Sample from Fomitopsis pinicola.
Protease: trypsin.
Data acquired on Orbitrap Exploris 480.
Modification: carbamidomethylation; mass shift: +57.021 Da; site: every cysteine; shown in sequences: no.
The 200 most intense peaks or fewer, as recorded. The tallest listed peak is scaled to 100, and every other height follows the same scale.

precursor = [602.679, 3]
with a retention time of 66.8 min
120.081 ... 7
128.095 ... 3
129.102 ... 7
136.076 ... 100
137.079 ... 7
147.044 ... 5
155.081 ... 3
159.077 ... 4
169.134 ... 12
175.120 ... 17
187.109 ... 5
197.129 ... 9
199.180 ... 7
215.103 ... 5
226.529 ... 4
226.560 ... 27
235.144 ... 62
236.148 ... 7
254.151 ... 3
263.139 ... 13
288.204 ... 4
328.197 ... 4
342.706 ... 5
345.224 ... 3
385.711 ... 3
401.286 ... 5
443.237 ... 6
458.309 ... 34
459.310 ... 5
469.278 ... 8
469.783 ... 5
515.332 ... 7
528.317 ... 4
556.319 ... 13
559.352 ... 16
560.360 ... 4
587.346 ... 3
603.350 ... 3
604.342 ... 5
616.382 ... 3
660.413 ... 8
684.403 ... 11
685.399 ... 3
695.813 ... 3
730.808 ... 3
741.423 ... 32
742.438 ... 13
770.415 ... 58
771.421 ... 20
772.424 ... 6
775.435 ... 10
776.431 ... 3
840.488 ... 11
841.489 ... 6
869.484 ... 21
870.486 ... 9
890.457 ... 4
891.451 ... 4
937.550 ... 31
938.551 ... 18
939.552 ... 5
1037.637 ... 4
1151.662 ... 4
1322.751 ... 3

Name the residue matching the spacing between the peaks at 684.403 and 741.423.
Gap: 57.020 | Match: glycine (G) | Residue mass: 57.021

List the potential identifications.
RTGQIVDVPVGPELLGR
Estimated probability: 99%

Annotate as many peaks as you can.
mz,ion
175.120,y1 +R
345.224,y3 +LG
458.309,y4 +L
587.346,y5 +E
684.403,y6 +P
342.706,y6++
741.423,y7 +G
840.488,y8 +V
937.550,y9 +P
469.278,y9++
1151.662,y11 +DV
443.237,b4
556.319,b5 +I
328.197,b6++ +V
770.415,b7 +D
385.711,b7++
869.484,b8 +V
841.489,a8
155.081,int(GP)
159.077,int(TG)
169.134,int(VP-CO)
187.109,int(VD-CO)
197.129,int(VP)
215.103,int(VD)
254.151,int(PVG)
459.310,y4 isotope
469.783,y9++ isotope
771.421,b7 isotope
772.424,b7 2nd isotope
870.486,b8 isotope
938.551,y9 isotope
939.552,y9 2nd isotope

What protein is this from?
ATP synthase subunit alpha (DAEQUDRAFT_696683, A0A165MIZ7, Daedalea quercina), residues 125 to 141 (not unique: other genes encoding it, 1).

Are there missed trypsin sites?
1, namely after R1.

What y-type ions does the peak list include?
y1, y3, y4, y5, y6, y7, y8, y9 and y11.